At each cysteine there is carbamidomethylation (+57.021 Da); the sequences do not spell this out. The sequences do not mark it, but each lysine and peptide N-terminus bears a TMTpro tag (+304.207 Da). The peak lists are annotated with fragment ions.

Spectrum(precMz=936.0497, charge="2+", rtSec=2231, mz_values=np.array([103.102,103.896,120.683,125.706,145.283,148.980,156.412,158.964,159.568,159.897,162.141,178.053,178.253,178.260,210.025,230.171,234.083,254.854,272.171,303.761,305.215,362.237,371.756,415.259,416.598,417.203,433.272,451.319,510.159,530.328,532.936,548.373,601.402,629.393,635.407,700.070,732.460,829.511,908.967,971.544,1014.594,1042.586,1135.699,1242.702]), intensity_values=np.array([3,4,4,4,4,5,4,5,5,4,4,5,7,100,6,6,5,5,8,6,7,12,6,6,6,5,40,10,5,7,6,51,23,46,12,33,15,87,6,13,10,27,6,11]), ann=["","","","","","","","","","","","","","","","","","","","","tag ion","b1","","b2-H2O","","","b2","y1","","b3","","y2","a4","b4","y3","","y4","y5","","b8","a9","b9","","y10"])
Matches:
1. GAPVPSTGAPPSPK (prob. 99%)
Modifications: only the fixed ones
Intensity explained: 58%
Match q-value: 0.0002
Observed mass: 1870.085 Da
Residues the ladder does not order: P5-G8

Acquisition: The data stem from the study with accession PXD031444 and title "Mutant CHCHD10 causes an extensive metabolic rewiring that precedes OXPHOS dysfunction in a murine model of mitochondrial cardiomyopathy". The sample under study is from Mus musculus. Sample details: material: heart. Proteolysis was carried out with trypsin. Fragmentation was carried out by HCD, with Orbitrap Fusion Lumos as the instrument.